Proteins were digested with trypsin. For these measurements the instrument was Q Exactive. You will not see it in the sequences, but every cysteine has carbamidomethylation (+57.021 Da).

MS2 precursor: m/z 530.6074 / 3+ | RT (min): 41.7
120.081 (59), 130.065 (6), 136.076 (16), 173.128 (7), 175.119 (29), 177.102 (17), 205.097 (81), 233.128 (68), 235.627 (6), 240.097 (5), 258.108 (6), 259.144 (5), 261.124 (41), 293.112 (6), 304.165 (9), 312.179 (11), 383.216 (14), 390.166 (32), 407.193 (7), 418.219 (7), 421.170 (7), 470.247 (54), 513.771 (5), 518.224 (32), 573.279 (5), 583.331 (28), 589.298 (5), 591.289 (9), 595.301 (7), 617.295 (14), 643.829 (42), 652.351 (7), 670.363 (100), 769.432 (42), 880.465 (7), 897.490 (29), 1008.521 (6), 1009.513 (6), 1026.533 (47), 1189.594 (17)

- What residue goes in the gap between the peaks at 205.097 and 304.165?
  The distance between the peaks is 99.068, which fits the residue mass of valine (V), 99.068.

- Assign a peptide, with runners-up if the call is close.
  FGVPYEQVSLSAHR
Confidence in the match: very strong, 99%

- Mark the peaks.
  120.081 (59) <imm. F>, 130.065 (6) <?>, 136.076 (16) <imm. Y>, 173.128 (7) <?>, 175.119 (29) <y1+>, 177.102 (17) <a2+>, 205.097 (81) <b2+>, 233.128 (68) <internal PY-CO>, 235.627 (6) <y4++>, 240.097 (5) <internal EQ-H2O>, 258.108 (6) <internal EQ>, 259.144 (5) <?>, 261.124 (41) <internal PY>, 293.112 (6) <internal YE>, 304.165 (9) <b3+>, 312.179 (11) <y2+>, 383.216 (14) <y3+>, 390.166 (32) <internal PYE>, 407.193 (7) <?>, 418.219 (7) <?>, 421.170 (7) <internal YEQ>, 470.247 (54) <y4+>, 513.771 (5) <y9++>, 518.224 (32) <internal PYEQ>, 573.279 (5) <?>, 583.331 (28) <y5+>, 589.298 (5) <?>, 591.289 (9) <?>, 595.301 (7) <y10++>, 617.295 (14) <internal PYEQV>, 643.829 (42) <y11++>, 652.351 (7) <y6-H2O+>, 670.363 (100) <y6+>, 769.432 (42) <y7+>, 880.465 (7) <y8-NH3+>, 897.490 (29) <y8+>, 1008.521 (6) <y9-H2O+>, 1009.513 (6) <y9-NH3+>, 1026.533 (47) <y9+>, 1189.594 (17) <y10+>

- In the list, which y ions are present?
  y1, y2, y3, y4, y5, y6, y7, y8, y9, y10 and y11.

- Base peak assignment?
  That's y6+ at m/z 670.363, in other words the last 6 residues (SLSAHR), charge 1+.

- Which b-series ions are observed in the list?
  b2 and b3.